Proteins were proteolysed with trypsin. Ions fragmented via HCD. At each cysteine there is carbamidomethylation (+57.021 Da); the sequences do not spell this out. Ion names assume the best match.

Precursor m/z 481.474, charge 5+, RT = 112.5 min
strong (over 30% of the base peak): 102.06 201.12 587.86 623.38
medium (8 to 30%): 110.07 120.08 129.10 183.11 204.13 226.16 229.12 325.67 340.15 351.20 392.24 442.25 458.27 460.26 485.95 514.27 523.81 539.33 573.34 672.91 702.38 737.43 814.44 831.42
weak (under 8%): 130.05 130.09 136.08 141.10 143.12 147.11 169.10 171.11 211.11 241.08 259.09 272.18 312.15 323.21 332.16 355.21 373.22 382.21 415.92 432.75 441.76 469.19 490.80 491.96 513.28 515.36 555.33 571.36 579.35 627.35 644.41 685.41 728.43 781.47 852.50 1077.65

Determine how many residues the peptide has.
Residue count: 21.

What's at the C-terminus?
Lysine (K)

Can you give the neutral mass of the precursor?
2402.334 Da, obtained as 5 × (m/z − 1.00728).

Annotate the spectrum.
{"imm. E": 102.06, "imm. H": 110.07, "imm. F": 120.08, "y1-H2O": 129.10, "y1-NH3": 130.09, "AP-CO internal": 141.10, "VA-CO internal": 143.12, "y1": 147.11, "AP internal": 169.10, "VA internal": 171.11, "SI-H2O internal": 183.11, "SI internal": 201.12, "EV-H2O internal": 211.11, "b2": 226.16, "EV internal": 229.12, "EE-H2O internal": 241.08, "EE internal": 259.09, "PPK internal": 323.21, "PFS internal": 332.16, "b3-H2O": 355.21, "b3": 373.22, "y10³⁺": 392.24, "y11³⁺": 415.92, "b4-H2O": 442.25, "b4": 460.26, "y8²⁺": 490.80, "y13³⁺": 491.96, "y9²⁺": 539.33, "b5-H2O": 555.33, "b5": 573.34, "y10-NH3²⁺": 579.35, "y10²⁺": 587.86, "y11²⁺": 623.38, "y5": 644.41, "y12²⁺": 672.91, "b6": 702.38, "y13-H2O²⁺": 728.43, "y13²⁺": 737.43, "y6": 781.47, "b7": 831.42, "y7": 852.50, "y9": 1077.65}

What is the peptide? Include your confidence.
1. KPFSIEEVEVAPPKAHEVRIK (0.99)

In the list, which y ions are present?
y1, y5, y6, y7, y8, y9, y10, y11, y12 and y13.

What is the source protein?
Alcohol dehydrogenase 1A (ADH1A, P07327), residues 20 to 40 (not unique: other genes encoding it, 1).